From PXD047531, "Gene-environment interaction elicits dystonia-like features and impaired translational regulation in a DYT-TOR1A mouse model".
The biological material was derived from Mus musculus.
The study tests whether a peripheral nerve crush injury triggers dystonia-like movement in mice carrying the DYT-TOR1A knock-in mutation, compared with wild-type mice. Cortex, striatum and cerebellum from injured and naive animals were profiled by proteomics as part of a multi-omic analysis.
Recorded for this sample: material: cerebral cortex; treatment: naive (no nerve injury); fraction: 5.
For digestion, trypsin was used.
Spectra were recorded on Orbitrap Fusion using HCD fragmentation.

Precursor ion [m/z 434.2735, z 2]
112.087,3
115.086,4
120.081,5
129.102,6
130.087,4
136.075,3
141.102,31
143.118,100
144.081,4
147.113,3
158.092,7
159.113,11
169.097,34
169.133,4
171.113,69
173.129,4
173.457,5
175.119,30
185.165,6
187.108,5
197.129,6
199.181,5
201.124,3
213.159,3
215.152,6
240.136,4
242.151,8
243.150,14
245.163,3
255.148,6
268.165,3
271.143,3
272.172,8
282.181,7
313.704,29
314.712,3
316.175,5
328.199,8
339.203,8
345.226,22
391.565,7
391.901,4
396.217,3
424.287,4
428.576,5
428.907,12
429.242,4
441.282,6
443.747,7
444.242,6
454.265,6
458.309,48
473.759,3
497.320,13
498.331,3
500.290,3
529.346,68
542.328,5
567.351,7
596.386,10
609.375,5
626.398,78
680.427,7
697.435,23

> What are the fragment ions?
y1 at 175.12, y3 at 345.23, y4 at 458.31, y5 at 529.35, y6 at 626.40, y6++ at 313.70, y7 at 697.44, b2 at 171.11, b3 at 242.15, b4 at 339.20, y1-NH3 at 158.09, y3-NH3 at 328.20, y4-NH3 at 441.28, y6-NH3 at 609.38, a2 at 143.12, int. AP-CO at 141.10, int. AP at 169.10, int. APA at 240.14, int. LAP at 282.18, imm R-NH3 at 112.09

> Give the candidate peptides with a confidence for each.
GLAPALGLR - 0.99

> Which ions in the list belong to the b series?
b2, b3 and b4.

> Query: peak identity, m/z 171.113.
m/z 171.113 is b2: the first 2 residues (GL), charge 1+.

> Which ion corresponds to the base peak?
At m/z 143.118 the ion is a2, which denotes the first 2 residues (GL), charge 1+, minus CO.

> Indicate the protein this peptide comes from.
Calcium binding protein 1 (Cabp1, D3Z1M4), residues 154 to 162.